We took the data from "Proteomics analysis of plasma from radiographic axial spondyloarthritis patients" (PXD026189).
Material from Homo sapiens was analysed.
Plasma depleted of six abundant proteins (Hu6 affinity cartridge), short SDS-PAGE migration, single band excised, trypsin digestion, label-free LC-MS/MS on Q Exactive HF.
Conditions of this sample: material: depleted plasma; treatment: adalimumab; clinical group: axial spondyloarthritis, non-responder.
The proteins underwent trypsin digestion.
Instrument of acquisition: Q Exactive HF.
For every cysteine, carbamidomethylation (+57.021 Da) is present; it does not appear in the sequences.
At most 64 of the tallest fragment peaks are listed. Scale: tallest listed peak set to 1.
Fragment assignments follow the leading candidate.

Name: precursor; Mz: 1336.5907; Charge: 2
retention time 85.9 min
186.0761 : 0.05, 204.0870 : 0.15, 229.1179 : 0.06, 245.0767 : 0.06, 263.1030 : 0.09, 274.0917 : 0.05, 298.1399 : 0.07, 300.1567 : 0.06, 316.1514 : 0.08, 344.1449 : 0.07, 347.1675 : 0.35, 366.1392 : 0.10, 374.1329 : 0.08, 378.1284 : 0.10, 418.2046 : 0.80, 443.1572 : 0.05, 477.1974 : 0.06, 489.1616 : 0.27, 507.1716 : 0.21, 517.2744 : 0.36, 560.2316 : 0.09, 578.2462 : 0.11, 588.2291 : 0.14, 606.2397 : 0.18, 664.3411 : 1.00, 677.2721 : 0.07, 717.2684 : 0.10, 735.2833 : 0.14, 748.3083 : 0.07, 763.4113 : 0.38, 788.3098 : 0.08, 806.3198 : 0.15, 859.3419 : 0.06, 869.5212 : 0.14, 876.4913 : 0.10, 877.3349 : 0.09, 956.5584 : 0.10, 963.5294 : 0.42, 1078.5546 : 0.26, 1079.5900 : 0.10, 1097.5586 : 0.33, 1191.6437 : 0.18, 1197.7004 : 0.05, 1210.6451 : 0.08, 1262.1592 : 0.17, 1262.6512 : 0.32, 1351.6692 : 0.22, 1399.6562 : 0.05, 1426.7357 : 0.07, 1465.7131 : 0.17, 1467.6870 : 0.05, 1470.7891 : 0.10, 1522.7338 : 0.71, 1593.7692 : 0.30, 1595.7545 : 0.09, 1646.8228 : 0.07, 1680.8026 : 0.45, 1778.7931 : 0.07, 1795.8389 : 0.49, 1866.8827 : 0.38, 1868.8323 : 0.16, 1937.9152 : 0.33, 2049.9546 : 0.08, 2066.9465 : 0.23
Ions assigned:
y3 +GDR: 347.1675
y4 +A: 418.2046
y5 +V: 517.2744
y6 +F: 664.3411
y7 +V: 763.4113
y8 +L: 876.4913
y9 +S: 963.5294
y10 +D: 1078.5546
y11 +L: 1191.6437
y12 +C: 1351.6692
y13 +N: 1465.7131
y14 +G: 1522.7338
y15 +A: 1593.7692
y16 +S: 1680.8026
y17 +D: 1795.8389
y18 +A: 1866.8827
y19 +A: 1937.9152
y20 +E: 2066.9465
b2 +ED: 245.0767
b4 +FD: 507.1716
b5 +V: 606.2397
b6 +E: 735.2833
b7 +A: 806.3198
y17-NH3: 1778.7931
b3-H2O: 374.1329
b4-H2O: 489.1616
b5-H2O: 588.2291
b6-H2O: 717.2684
b7-H2O: 788.3098
b8-H2O: 859.3419
a5: 578.2462
int(VE): 229.1179
int(DF): 263.1030
int(LDS-H2O): 298.1399
int(VEA): 300.1567
int(LDS): 316.1514
int(DVE): 344.1449
int(DFD): 378.1284
int(DFDV): 477.1974
Matches:
* EDFDVEAADSAGNCLDSLVFVAGDR | 99%
Mods: only the fixed ones; Molecular formula: C112H170N30O44S; Calculated monoisotopic mass: 2671.1708 Da; Precursor mass error: -1.5 ppm; Bonds covered: 20 of 24; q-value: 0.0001; From protein: Complement C1s subcomponent (C1S, P09871); Protein positions: 221-245; Species: Homo sapiens; Neutral mass: 2671.167 Da; Order not shown by the fragments: E1-D2, F3-D4, G23-R25